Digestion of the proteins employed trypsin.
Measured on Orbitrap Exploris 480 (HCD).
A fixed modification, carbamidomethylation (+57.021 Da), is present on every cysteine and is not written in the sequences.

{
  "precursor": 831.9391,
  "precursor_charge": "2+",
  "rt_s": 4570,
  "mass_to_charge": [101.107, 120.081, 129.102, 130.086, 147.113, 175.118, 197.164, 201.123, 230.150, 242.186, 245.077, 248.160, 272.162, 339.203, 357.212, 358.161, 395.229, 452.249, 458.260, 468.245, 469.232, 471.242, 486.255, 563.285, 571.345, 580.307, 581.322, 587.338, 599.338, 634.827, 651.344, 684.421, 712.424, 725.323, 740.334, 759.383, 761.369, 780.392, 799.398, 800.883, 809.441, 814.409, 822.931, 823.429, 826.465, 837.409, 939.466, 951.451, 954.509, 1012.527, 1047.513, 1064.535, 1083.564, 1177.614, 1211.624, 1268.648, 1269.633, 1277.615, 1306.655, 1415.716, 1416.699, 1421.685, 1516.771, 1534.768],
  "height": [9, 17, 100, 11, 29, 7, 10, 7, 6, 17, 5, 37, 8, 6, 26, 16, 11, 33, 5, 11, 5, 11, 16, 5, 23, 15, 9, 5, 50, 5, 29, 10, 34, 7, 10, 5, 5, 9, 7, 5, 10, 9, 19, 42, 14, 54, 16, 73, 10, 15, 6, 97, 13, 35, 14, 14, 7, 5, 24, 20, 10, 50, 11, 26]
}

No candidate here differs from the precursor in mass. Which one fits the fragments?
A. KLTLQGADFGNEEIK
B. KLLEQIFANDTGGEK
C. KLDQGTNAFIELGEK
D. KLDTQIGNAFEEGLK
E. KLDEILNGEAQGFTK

E, peptide KLDEILNGEAQGFTK.

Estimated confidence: almost certain
Identified fragments:
  101.107 a1
  120.081 immonium F
  129.102 y1-H2O
  130.086 y1-NH3
  147.113 y1
  230.150 y2-H2O
  242.186 b2
  245.077 internal DE
  248.160 y2
  339.203 b3-H2O
  357.212 b3
  358.161 internal LDE
  395.229 y3
  452.249 y4
  458.260 a4
  468.245 b4-H2O
  469.232 b4-NH3
  471.242 internal LDEI
  486.255 b4
  563.285 y5-NH3
  571.345 a5
  580.307 y5
  581.322 b5-H2O
  599.338 b5
  634.827 b12++
  651.344 y6
  712.424 b6
  759.383 y14-NH3++
  780.392 y7
  809.441 b7-NH3
  822.931 prec-H2O++
  823.429 prec-NH3++
  826.465 b7
  837.409 y8
  951.451 y9
  1012.527 b9
  1047.513 y10-NH3
  1064.535 y10
  1083.564 b10
  1177.614 y11
  1211.624 b11
  1268.648 b12
  1306.655 y12
  1415.716 b13
  1421.685 y13
  1516.771 b14
  1534.768 y14